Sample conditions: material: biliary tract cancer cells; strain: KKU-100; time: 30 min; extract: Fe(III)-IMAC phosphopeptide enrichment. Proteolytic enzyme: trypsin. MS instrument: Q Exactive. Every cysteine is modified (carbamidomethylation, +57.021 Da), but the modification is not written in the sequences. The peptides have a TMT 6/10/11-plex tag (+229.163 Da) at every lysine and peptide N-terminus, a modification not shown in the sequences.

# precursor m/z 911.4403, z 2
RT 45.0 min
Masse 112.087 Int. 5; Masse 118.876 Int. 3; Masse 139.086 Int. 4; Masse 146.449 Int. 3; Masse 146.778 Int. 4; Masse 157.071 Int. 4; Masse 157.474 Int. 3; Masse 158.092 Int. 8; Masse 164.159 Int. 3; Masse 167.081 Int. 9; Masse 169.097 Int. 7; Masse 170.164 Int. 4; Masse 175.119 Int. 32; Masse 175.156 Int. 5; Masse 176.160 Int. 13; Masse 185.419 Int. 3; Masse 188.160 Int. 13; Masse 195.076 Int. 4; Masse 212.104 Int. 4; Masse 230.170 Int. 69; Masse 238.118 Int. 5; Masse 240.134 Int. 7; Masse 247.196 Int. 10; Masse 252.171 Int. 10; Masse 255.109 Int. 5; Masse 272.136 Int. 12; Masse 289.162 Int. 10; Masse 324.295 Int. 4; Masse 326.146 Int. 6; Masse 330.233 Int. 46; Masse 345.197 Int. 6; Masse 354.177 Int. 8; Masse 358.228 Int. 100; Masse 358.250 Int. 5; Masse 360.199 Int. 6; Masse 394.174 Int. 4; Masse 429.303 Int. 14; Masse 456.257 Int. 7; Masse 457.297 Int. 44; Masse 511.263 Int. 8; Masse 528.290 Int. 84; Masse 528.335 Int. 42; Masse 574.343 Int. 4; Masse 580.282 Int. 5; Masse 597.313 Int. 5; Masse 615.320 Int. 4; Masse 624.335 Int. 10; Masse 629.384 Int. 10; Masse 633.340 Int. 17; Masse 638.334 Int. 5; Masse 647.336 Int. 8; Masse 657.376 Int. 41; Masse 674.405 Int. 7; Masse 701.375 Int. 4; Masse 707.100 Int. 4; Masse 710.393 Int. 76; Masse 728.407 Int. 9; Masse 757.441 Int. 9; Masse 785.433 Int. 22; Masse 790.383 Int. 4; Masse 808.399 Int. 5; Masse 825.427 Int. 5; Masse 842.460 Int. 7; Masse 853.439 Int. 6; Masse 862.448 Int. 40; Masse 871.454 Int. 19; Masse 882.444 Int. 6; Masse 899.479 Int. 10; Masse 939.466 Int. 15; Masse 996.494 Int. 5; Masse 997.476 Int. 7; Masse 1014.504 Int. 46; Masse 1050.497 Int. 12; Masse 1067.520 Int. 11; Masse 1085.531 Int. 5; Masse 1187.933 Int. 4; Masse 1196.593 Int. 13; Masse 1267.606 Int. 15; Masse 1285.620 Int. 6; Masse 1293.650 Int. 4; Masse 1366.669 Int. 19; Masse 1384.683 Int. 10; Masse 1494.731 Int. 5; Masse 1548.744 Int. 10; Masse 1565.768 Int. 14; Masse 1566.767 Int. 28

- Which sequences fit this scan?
    QVAEQGGDLS(+79.97)PAANR: confident, 99%

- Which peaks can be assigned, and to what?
  112.09 → R-NH3 immonium
158.09 → y1-NH3
169.10 → int PA
175.12 → y1
230.17 → whole tag
240.13 → int PAA
272.14 → y2-NH3
289.16 → y2
330.23 → a1
354.18 → int PAAN
358.23 → b1
360.20 → y3
429.30 → a2
457.30 → b2
511.26 → y5-NH3
528.29 → y5
528.34 → b3
597.31 → y6-H3PO4
629.38 → a4
657.38 → b4
710.39 → y7-H3PO4
757.44 → a5
785.43 → b5
825.43 → b6-NH3
842.46 → b6
862.45 → p-H3PO4++
882.44 → b7-NH3
899.48 → b7
939.47 → y10-H3PO4
996.49 → b8-H2O
997.48 → b8-NH3
1014.50 → b8
1067.52 → y11-H3PO4
1267.61 → y13-H3PO4
1366.67 → y14-H3PO4

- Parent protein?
  Serine/threonine-protein kinase 10 (STK10, O94804), residues 429 to 443.